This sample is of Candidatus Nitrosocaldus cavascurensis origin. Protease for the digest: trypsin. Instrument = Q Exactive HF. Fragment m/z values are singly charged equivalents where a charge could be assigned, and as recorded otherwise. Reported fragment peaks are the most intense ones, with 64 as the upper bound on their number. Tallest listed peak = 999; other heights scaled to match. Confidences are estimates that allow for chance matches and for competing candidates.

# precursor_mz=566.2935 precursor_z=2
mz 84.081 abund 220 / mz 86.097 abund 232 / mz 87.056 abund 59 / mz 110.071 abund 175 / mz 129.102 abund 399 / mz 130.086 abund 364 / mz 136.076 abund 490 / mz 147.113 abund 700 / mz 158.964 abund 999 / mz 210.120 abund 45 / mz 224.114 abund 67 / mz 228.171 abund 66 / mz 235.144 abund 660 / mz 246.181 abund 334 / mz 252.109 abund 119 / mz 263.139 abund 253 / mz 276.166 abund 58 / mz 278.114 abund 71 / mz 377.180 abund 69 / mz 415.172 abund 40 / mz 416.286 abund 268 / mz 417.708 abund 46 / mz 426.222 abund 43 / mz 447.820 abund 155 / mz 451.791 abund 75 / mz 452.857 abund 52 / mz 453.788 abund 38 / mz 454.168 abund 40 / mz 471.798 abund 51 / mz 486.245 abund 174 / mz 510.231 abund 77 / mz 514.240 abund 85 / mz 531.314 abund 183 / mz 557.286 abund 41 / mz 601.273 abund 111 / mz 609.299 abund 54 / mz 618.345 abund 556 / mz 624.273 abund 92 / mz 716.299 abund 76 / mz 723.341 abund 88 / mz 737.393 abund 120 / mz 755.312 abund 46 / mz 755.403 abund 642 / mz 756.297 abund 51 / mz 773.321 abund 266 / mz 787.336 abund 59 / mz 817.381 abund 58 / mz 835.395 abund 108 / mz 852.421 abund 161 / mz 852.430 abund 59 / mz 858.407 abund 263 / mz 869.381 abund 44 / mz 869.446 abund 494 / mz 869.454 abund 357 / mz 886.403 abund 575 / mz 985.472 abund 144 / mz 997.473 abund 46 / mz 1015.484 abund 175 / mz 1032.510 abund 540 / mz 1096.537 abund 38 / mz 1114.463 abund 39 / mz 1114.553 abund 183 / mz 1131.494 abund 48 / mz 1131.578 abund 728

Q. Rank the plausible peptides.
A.
- VYNHSN(+0.98)GIVK | very strong, 99%

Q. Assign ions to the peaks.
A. {"y1": 147.113, "y2": 246.181, "y4": 416.286, "y5": 531.314, "y6": 618.345, "y7": 755.403, "y8": 869.446, "y9": 1032.510, "b2": 263.139, "b3": 377.180, "b4": 514.240, "b5": 601.273, "b6": 716.299, "b7": 773.321, "b8": 886.403, "b9": 985.472, "y1-H2O": 129.102, "y1-NH3": 130.086, "y2-H2O": 228.171, "y7-H2O": 737.393, "y8-NH3": 852.421, "y8-H2O^2+": 426.222, "y9-NH3": 1015.484, "b7-H2O": 755.312, "b7-NH3": 756.297, "b8-NH3": 869.381, "a2": 235.144, "a4": 486.245, "a8": 858.407, "precursor-H2O^2+": 557.286, "precursor": 1131.578, "NH-CO internal": 224.114, "NH internal": 252.109, "YN internal": 278.114, "YNH internal": 415.172, "NHSN(+0.98) internal": 454.168, "immonium K-NH3": 84.081, "immonium L/I": 86.097, "immonium N": 87.056, "immonium H": 110.071, "immonium Y": 136.076}

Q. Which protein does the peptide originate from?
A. ABC-type nitrate/sulfonate/bicarbonate transport system, ATPase component (NCAV_1206, A0A2K5ARU5), residues 12 to 21.

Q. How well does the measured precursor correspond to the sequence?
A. Expected m/z 566.2933; deviation +0.4 ppm.

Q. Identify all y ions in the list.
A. y1, y2, y4, y5, y6, y7, y8 and y9.

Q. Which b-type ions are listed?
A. b2, b3, b4, b5, b6, b7, b8 and b9.